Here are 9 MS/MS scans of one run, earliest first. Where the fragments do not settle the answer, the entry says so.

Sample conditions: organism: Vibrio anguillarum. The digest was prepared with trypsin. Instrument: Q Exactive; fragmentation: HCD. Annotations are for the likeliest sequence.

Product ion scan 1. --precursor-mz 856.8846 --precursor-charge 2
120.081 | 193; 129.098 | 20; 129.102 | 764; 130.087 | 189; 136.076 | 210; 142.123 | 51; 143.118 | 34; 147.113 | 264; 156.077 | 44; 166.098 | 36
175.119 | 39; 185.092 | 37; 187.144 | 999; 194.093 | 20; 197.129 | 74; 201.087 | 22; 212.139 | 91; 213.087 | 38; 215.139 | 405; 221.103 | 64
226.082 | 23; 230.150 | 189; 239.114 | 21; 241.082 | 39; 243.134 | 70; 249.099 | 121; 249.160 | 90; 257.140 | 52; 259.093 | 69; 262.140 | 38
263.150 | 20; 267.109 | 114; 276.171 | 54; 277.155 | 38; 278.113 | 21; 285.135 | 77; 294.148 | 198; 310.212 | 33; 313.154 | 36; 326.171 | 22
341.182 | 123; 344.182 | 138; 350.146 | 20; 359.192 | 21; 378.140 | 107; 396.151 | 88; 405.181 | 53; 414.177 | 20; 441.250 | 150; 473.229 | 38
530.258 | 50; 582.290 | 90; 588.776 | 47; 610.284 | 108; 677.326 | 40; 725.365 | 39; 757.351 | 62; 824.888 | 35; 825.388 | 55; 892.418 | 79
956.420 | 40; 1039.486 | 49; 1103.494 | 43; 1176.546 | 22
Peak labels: 120.081: imm(F), 129.102: y1-18, 130.087: y1-17, 147.113: y1, 187.144: a2, 197.129: b2-18, 215.139: b2, 230.150: y2-64, 239.114: internal EH-28, 241.082: internal EE-18, 243.134: internal IE, 249.099: internal EH-18, 257.140: internal HF-28, 259.093: internal EE, 267.109: internal EH, 285.135: internal HF, 294.148: y2, 326.171: b3-18, 344.182: b3, 359.192: y3-64, 378.140: internal EEH-18, 396.151: internal EEH, 405.181: y3-18, 414.177: internal EHF, 473.229: b4, 530.258: y5-64, 582.290: a5, 588.776: b10^2, 610.284: b5, 677.326: y6-64, 757.351: b6, 824.888: precursor-64^2, 825.388: precursor-64^2 M+1, 892.418: y8-64, 956.420: y8, 1039.486: y9-64, 1103.494: y9, 1176.546: b10
Shortlist: {"TIEEHFTNFGNQ[+0.9840]M[+15.9949]K": "80%", "TIEEHFTNFGN[+0.9840]QM[+15.9949]K": "15%"}

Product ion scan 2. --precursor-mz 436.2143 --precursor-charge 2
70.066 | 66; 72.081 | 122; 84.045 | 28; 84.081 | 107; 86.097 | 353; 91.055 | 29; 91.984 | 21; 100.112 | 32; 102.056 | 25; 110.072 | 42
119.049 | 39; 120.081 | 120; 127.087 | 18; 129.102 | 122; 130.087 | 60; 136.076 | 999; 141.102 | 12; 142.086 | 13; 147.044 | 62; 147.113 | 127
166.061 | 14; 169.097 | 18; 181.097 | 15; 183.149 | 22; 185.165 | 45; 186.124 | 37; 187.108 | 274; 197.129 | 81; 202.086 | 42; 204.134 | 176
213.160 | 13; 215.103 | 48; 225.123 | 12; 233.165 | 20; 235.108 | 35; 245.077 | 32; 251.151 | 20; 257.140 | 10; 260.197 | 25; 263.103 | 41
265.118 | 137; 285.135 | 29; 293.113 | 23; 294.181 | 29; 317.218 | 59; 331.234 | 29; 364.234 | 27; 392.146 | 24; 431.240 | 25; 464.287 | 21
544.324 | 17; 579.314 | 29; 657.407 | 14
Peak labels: 84.081: imm(K-17), 86.097: imm(L/I), 120.081: imm(F), 129.102: y1-18, 130.087: y1-17, 136.076: imm(Y), 147.113: y1, 186.124: y2-18, 187.108: y2-17, 204.134: y2, 235.108: internal DF-28, 245.077: internal Q[+0.9840]D, 263.103: internal DF, 265.118: a2, 293.113: b2, 317.218: y3, 392.146: internal Q[+0.9840]DF, 464.287: y4, 579.314: y5
Shortlist: {"YQ[+0.9840]DFLGK": "99%"}

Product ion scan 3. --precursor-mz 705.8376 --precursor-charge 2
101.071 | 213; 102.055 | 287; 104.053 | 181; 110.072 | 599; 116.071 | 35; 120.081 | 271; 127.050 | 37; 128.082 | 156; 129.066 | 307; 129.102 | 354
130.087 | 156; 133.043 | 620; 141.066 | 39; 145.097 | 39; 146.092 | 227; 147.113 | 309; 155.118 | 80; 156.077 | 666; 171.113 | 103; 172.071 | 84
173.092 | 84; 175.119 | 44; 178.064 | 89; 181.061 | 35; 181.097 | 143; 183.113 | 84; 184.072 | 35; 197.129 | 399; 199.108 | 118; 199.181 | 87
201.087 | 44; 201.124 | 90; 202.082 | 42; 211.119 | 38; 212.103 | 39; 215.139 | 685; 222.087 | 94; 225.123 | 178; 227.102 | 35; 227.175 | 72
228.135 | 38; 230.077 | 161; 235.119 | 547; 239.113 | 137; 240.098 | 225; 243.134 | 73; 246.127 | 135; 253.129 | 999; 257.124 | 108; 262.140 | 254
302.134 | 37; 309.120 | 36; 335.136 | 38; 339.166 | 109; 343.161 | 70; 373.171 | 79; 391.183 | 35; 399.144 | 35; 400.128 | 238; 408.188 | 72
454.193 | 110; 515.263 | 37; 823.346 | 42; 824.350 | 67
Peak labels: -
Shortlist: not identified

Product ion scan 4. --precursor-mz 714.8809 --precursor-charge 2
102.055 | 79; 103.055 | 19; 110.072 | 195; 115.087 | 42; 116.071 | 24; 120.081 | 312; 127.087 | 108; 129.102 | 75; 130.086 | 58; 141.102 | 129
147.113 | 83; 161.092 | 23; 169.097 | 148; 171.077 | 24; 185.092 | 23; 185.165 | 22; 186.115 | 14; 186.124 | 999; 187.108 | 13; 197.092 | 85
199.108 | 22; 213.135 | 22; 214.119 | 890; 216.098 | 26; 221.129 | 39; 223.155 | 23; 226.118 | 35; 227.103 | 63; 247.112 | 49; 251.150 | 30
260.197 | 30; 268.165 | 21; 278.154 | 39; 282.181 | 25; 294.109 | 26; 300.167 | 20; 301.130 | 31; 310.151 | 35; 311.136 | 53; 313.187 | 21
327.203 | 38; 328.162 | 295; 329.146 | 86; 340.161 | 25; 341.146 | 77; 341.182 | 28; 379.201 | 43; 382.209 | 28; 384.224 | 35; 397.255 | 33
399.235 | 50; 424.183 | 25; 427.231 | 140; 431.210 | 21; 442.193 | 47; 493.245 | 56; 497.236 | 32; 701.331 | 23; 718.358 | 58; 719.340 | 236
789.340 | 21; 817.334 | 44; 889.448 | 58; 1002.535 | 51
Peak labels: 129.102: y1-18, 130.086: y1-17, 147.113: y1, 186.124: a2, 197.092: b2-17, 199.108: internal PQ[+0.9840]-28, 214.119: b2, 216.098: internal NT, 227.103: internal PQ[+0.9840], 268.165: internal GIP, 278.154: y2, 300.167: a3, 310.151: b3-18, 311.136: b3-17, 313.187: internal VNV, 327.203: internal NVI, 328.162: b3, 341.146: internal PQ[+0.9840]N, 379.201: y3, 384.224: internal NVIG, 399.235: a4, 427.231: b4, 442.193: internal PQ[+0.9840]NT, 493.245: y4, 701.331: y6-18, 719.340: y6, 889.448: y8, 1002.535: y9
Shortlist: {"NVNVIGIPQ[+0.9840]NTMK": "95%"}

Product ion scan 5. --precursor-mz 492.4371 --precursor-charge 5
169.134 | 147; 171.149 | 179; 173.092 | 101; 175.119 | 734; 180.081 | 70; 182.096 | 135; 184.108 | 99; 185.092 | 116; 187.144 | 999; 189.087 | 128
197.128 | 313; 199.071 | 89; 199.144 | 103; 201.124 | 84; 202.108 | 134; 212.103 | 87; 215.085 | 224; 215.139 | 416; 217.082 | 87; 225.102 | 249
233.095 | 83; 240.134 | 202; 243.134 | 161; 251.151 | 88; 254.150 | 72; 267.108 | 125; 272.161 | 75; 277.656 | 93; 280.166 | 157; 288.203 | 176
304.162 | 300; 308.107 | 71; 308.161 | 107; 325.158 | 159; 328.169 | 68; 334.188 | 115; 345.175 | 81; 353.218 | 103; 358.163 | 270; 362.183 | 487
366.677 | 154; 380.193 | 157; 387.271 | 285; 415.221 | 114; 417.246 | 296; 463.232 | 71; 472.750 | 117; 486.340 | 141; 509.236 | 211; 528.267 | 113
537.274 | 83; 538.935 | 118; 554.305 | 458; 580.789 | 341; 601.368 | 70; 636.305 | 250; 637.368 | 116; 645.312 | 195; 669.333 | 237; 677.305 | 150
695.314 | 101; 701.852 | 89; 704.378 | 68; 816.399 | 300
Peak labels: 175.119: y1, 189.087: internal ES-28, 199.071: internal ES-18, 215.139: a2, 217.082: internal ES, 243.134: b2, 251.151: internal LH, 267.108: internal HE, 277.656: y4^2, 304.162: y2, 345.175: internal SEK, 362.183: b3-18, 380.193: b3, 417.246: y3, 472.750: y7^2, 509.236: b4, 528.267: y8-18^2, 537.274: y8^2, 554.305: y4, 580.789: y9^2, 636.305: y10-18^2, 645.312: y10^2, 669.333: y5, 677.305: b5-18, 695.314: b5, 701.852: y11^2, 816.399: y6
Shortlist: {"ELHEWMQTLESEKFDHIER via the M+1 peak": "99%"}

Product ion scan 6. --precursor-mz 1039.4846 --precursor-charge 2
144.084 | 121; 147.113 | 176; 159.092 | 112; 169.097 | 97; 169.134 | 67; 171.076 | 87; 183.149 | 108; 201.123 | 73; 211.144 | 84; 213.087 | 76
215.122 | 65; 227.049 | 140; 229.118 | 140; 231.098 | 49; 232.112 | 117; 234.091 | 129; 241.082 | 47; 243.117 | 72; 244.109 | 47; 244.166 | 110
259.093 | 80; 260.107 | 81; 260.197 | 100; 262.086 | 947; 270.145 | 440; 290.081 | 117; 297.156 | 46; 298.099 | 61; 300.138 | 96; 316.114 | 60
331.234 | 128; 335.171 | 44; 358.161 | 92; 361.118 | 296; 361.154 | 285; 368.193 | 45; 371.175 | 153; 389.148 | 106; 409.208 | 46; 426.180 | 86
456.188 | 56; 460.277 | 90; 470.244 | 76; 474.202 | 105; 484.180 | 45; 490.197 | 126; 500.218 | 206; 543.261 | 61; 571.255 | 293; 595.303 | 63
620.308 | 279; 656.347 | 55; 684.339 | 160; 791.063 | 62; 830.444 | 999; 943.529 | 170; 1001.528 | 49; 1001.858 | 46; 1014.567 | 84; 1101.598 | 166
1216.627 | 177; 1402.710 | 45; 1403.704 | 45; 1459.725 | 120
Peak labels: 147.113: y1, 159.092: imm(W), 183.149: internal LP-28, 201.123: internal VE-28, 211.144: internal LP, 229.118: internal VE, 231.098: internal EQ[+0.9840]-28, 232.112: internal C[+57.0215]V-28, 234.091: a2, 241.082: internal EQ[+0.9840]-18, 244.109: internal GW, 259.093: internal EQ[+0.9840], 260.107: internal C[+57.0215]V, 260.197: y2, 262.086: b2, 290.081: internal C[+57.0215]E, 316.114: internal EQ[+0.9840]G, 331.234: y3, 358.161: internal VEQ[+0.9840], 361.118: internal C[+57.0215]EA, 361.154: b3, 371.175: internal PIC[+57.0215], 389.148: internal C[+57.0215]VE, 460.277: y4, 474.202: internal IC[+57.0215]EA, 490.197: b4, 500.218: internal PIC[+57.0215]E, 571.255: internal PIC[+57.0215]EA, 620.308: y5, 684.339: internal PIC[+57.0215]EAL, 830.444: y7, 943.529: y8, 1014.567: y9, 1101.598: y10, 1216.627: y11, 1402.710: y12, 1403.704: y12 M+1, 1459.725: y13
Shortlist: {"TC[+57.0215]VEQ[+0.9840]GWDSALPIC[+57.0215]EALK": "85%", "TC[+57.0215]VEQGWDSALPIC[+57.0215]EALK via the M+1 peak": "10%"}

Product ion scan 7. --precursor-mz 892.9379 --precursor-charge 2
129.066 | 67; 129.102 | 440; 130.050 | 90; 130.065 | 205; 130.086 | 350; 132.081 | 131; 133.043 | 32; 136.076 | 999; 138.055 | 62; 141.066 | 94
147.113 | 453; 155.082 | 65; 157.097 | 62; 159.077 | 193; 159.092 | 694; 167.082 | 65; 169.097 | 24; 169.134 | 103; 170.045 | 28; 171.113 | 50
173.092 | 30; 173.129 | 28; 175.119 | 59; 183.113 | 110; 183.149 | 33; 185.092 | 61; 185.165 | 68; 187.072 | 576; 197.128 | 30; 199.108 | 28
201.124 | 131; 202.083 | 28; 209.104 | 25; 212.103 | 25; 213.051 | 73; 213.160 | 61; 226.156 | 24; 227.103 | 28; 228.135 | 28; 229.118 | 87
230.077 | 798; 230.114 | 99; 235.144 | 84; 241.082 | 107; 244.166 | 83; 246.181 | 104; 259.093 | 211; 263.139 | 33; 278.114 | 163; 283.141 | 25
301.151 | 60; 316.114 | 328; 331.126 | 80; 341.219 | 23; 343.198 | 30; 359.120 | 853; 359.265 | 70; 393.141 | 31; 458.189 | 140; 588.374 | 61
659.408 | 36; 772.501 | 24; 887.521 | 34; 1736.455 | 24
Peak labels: 129.102: y1-18, 130.086: y1-17, 136.076: imm(Y), 147.113: y1, 155.082: internal AT-18, 173.092: internal AT, 185.165: internal LV-28, 201.124: internal EV-28, 202.083: a2, 212.103: internal TQ-18, 213.160: internal LV, 229.118: internal EV, 230.077: b2, 230.114: internal TQ, 235.144: internal VY-28, 241.082: internal EE-18, 246.181: y2, 259.093: internal EE, 263.139: internal VY, 278.114: internal YN, 283.141: internal ATQ-18, 301.151: internal ATQ, 331.126: a3, 341.219: internal QLV, 343.198: internal TQL, 359.120: b3, 359.265: y3, 393.141: internal NYD, 458.189: b4, 588.374: y5, 659.408: y6, 887.521: y8
Shortlist: {"[+43.0058]-GEEVYNYDIATQLVK": "90%"}

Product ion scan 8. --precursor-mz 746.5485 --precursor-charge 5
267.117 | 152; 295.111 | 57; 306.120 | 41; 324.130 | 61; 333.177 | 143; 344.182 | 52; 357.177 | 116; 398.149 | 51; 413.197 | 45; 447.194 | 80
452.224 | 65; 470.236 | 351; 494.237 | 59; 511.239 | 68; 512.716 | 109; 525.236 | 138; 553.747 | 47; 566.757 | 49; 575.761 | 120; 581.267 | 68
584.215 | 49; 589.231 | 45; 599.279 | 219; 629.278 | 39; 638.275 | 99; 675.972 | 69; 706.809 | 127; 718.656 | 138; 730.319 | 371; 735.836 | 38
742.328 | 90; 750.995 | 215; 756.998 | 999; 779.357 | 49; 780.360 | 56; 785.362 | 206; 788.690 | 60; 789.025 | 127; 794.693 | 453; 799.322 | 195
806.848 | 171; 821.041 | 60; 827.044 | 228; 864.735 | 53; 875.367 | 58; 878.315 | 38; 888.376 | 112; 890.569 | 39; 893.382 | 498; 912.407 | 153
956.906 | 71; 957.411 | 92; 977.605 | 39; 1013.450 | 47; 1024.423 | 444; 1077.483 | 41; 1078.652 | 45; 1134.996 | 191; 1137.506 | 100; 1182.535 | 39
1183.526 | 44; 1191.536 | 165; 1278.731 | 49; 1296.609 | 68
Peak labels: 267.117: internal MY-28, 295.111: internal MY, 306.120: internal EHG-18, 324.130: internal EHG, 333.177: y3, 357.177: internal LQD, 398.149: internal MEH, 413.197: b3, 447.194: y7^2, 452.224: y4-18, 470.236: y4, 494.237: internal HLQD, 512.716: y8^2, 525.236: b8^2, 566.757: b9-18^2, 575.761: b9^2, 581.267: y5-18, 599.279: y5, 638.275: b15^3, 675.972: b16^3, 706.809: b11^2, 718.656: b17^3, 730.319: y6, 742.328: b12^2, 756.998: b18^3, 794.693: b19^3, 799.322: b6, 806.848: b13^2, 827.044: b20^3, 864.735: b21^3, 875.367: y7-18, 888.376: b14^2, 893.382: y7, 912.407: b7, 956.906: b15^2, 957.411: b15^2 M+1, 1013.450: b16^2, 1024.423: y8, 1077.483: b17^2, 1134.996: b18^2, 1137.506: y9, 1182.535: b19-18^2, 1191.536: b19^2, 1296.609: b21^2
Shortlist: {"C[+39.9949]LRPC[+57.0215]EIHTFDAEYHLQDLPLIMYMEHGEK": "70%"}

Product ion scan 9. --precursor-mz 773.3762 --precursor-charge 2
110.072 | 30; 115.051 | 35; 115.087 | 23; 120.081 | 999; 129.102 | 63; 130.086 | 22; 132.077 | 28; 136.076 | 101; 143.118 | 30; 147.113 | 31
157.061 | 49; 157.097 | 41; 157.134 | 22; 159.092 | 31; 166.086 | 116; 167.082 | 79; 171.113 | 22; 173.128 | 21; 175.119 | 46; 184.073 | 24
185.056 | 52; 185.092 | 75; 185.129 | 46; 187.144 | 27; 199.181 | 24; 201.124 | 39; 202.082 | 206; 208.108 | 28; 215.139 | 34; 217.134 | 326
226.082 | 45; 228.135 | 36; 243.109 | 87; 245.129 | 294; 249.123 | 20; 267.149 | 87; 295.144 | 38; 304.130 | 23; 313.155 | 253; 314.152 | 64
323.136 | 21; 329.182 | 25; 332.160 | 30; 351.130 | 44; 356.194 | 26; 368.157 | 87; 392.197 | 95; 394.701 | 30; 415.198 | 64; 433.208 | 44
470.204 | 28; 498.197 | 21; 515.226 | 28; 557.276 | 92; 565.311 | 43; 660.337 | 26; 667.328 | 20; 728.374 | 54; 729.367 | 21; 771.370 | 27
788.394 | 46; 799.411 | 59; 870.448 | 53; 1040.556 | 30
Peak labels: 120.081: imm(F), 157.097: internal PS-28, 166.086: y1, 167.082: internal PS-18, 184.073: b2-18, 185.056: b2-17, 185.092: internal PS, 187.144: internal TL-28, 202.082: b2, 215.139: internal TL, 217.134: internal PF-28, 228.135: internal LN, 243.109: internal NQ, 245.129: internal PF, 249.123: internal FT, 295.144: y2-18, 313.155: y2, 314.152: internal PSF-18, 329.182: internal TLN, 332.160: internal PSF, 356.194: internal LNQ, 368.157: b4-18, 392.197: internal PFF, 433.208: internal PSFT, 515.226: b5-18, 557.276: y4, 660.337: internal PSFTLN, 729.367: b7-18
Shortlist: {"SNPSFTLNQPFFF": "75%"}